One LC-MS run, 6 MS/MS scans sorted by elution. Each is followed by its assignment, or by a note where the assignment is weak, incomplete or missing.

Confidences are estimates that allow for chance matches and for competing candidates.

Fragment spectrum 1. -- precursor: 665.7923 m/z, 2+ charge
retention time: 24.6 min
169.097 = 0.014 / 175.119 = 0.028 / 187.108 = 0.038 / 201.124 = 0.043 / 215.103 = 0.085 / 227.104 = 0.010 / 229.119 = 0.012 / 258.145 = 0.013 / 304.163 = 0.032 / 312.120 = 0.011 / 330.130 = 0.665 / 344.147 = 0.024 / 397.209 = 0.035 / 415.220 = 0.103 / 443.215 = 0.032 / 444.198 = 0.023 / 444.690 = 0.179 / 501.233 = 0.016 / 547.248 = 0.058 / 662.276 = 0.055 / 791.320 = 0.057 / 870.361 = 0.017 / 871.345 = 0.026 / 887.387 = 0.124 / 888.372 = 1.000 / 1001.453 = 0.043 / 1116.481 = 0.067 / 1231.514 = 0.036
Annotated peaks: y1 = 175.119, a2 = 187.108, internal-DL-CO = 201.124, b2 = 215.103, internal-PE = 227.104, internal-DL = 229.119, y2 = 304.163, b3-H2O = 312.120, b3 = 330.130, internal-DDL = 344.147, a4 = 415.220, b4 = 443.215, y7^2 = 444.690, y8^2 = 501.233, y4 = 547.248, y5 = 662.276, y6 = 791.320, y7-H2O = 870.361, y7-NH3 = 871.345, y7 = 888.372, y8 = 1001.453, y9 = 1116.481, y10 = 1231.514
Assignment: VDDLPEDN[Deamidated]QER
Probability: 0.55
Lower-ranked matches: VDDLPEDNQ[Deamidated]ER (confidence 0.45)

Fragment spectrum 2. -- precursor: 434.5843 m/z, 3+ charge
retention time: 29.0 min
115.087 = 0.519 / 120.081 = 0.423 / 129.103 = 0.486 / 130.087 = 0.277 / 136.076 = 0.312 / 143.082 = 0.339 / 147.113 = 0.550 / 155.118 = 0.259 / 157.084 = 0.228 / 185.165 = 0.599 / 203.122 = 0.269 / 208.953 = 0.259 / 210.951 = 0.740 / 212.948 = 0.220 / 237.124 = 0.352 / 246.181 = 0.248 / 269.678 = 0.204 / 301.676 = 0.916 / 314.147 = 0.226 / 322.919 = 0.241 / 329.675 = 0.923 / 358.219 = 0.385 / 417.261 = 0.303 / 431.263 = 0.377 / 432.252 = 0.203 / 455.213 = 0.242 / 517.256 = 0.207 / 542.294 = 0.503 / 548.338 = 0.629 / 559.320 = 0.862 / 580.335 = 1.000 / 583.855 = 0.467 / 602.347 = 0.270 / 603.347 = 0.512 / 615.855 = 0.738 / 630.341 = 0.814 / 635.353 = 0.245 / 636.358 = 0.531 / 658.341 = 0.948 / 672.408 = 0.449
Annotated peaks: a2 = 115.087, y1-H2O = 129.103, y1-NH3 = 130.087, b2 = 143.082, y1 = 147.113, y2 = 246.181, internal-QNA = 314.147, y4 = 431.263, b5 = 517.256, y5-NH3 = 542.294, y10-CH4SO^2 = 548.338, y5 = 559.320, y10^2 = 580.335, y11-CH4SO^2 = 583.855, a6 = 602.347, y11^2 = 615.855, b6 = 630.341, y6 = 672.408
Assignment: AAARM[Oxidation]LLQNAVK
Probability: 0.99
Modified residues: oxidation on M5
Formula: C55H100N18O16S
Precursor mass error: +1.9 ppm
Stretches of unproven order: A3-M5, N9-A10

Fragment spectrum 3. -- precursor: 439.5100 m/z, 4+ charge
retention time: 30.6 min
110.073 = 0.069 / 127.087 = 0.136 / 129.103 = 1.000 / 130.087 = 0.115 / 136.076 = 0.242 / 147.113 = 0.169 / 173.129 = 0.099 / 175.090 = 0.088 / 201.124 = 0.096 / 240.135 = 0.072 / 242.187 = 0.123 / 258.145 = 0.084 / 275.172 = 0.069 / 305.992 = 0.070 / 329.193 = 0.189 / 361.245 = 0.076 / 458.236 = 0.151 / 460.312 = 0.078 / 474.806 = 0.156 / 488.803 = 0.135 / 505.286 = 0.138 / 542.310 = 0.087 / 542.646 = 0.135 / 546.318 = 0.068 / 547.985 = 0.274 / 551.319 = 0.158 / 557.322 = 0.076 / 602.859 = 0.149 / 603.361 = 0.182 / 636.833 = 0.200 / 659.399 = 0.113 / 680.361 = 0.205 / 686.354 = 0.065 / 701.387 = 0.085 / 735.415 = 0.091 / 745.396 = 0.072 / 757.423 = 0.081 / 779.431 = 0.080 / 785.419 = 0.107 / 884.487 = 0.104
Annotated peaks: immonium H = 110.073, y1-H2O = 129.103, y1-NH3 = 130.087, immonium Y = 136.076, y1 = 147.113, b2 = 242.187, y2-NH3 = 258.145, y2 = 275.172, b8^2 = 488.803, y12^3 = 505.286, y13^3 = 547.985, y4 = 551.319, b10^2 = 602.859, b10^2 iso1 = 603.361, y10^2 = 636.833, b11^2 = 659.399, y5 = 680.361, y12^2 = 757.423, y6 = 779.431
Assignment: LKLKVEQHVELYQK
Probability: 0.99
Modified residues: none
Formula: C81H135N21O22
Precursor mass error: +1.0 ppm
Stretches of unproven order: L3-K4, V5-H8

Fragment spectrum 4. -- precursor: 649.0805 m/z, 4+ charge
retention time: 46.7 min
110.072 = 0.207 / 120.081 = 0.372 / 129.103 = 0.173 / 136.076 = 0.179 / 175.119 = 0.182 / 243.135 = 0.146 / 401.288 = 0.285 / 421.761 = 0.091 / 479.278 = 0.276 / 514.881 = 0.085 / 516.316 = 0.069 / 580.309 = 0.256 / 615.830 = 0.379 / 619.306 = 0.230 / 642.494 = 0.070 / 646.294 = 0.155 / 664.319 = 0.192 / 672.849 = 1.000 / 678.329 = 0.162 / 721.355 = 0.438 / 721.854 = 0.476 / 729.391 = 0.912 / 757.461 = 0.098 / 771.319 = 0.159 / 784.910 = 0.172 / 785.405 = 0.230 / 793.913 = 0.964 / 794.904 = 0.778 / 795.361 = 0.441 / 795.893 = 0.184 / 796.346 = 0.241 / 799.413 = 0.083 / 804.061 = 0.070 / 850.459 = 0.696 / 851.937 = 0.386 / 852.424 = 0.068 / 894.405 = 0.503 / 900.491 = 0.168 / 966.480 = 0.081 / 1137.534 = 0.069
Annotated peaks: immonium F = 120.081, y1 = 175.119, internal-LE = 243.135, y3 = 401.288, y7^2 = 421.761, y8^2 = 479.278, y4 = 516.316, y10^2 = 580.309, y11^2 = 615.830, y12^2 = 672.849, y13^2 = 729.391, y14-H2O^2 = 784.910, y14-NH3^2 = 785.405, y14^2 = 793.913, y15^2 = 850.459, b8 = 894.405
Assignment: DKEFGSMVLELNASDDRGIDIIR
Probability: 0.99
Modified residues: none
Formula: C110H181N31O39S
Precursor mass error: +2.9 ppm
Stretches of unproven order: D1-V8, S14-D15, R17-I19

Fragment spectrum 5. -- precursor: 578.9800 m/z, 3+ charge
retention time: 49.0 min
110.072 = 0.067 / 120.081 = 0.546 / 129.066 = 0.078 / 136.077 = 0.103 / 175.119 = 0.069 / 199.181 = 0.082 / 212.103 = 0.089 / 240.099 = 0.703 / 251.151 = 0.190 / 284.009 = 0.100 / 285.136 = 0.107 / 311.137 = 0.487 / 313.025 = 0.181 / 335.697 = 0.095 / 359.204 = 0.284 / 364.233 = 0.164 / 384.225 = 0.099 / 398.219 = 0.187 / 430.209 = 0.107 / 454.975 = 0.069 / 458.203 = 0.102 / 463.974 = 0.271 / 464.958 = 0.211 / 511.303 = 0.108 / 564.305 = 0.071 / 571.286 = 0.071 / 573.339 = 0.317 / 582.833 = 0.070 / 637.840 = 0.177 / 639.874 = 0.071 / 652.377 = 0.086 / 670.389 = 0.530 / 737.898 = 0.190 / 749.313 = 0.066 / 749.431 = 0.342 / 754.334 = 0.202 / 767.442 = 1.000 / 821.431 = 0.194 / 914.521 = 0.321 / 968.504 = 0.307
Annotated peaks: immonium H = 110.072, immonium F = 120.081, y1 = 175.119, a2 = 212.103, b2 = 240.099, internal-LH = 251.151, internal-HF = 285.136, b3 = 311.137, y6^2 = 335.697, y3 = 359.204, internal-LLH = 364.233, y7^2 = 384.225, internal-LHF = 398.219, a4 = 430.209, b4 = 458.203, internal-FLLH = 511.303, b5 = 571.286, y5 = 573.339, y10^2 = 582.833, y6-H2O = 652.377, y6 = 670.389, y7-H2O = 749.431, y7 = 767.442, b7 = 821.431, y8 = 914.521, b8 = 968.504
Assignment: [Gln->pyro-Glu]-QQAFLLHFPPTLPSR
Probability: 0.90
Modified residues: cyclisation to pyroglutamate on the N-terminus
Formula: C83H123N21O20
Precursor mass error: -4.1 ppm
Stretches of unproven order: Q1-Q2, L6-H7, T11-L12, P13-S14

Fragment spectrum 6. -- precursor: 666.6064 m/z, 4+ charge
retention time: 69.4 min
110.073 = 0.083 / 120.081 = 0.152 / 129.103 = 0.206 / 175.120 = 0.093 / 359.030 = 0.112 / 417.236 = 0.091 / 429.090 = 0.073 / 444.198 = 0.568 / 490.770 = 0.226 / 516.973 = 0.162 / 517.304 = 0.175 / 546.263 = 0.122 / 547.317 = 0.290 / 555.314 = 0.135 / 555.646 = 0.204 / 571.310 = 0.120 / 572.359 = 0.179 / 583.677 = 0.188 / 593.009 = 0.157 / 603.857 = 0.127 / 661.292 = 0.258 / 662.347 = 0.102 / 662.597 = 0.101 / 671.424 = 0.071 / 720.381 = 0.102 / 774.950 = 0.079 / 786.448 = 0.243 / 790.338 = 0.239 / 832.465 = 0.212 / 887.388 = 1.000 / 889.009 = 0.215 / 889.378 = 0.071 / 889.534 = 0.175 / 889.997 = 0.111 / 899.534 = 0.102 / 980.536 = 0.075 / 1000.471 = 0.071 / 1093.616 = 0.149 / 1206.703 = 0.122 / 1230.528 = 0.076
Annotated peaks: immonium H = 110.073, immonium F = 120.081, y1 = 175.120, b7^2 = 417.236, y7^2 = 444.198, b8^2 = 490.770, b13^3 = 516.973, b13^3 iso1 = 517.304, y4 = 546.263, b9^2 = 547.317, b14^3 = 555.314, b14^3 iso1 = 555.646, b15^3 = 593.009, b10^2 = 603.857, y5 = 661.292, parent-NH3^4 = 662.347, parent-NH3^4 iso1 = 662.597, b6 = 720.381, b13^2 = 774.950, y6 = 790.338, b14^2 = 832.465, y7 = 887.388, b15^2 = 889.009, b8 = 980.536, y8 = 1000.471, b9 = 1093.616, b10 = 1206.703, y10 = 1230.528
Assignment: HSRPEIIFLLKVDDLPEDNQER
Probability: 0.90
Modified residues: none
Formula: C117H187N33O38
Precursor mass error: +9.4 ppm
Stretches of unproven order: H1-I6, K11-V12, N19-E21

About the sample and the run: The biological source of the sample is Homo sapiens. Proteolysis was carried out with trypsin. Fragmentation | HCD.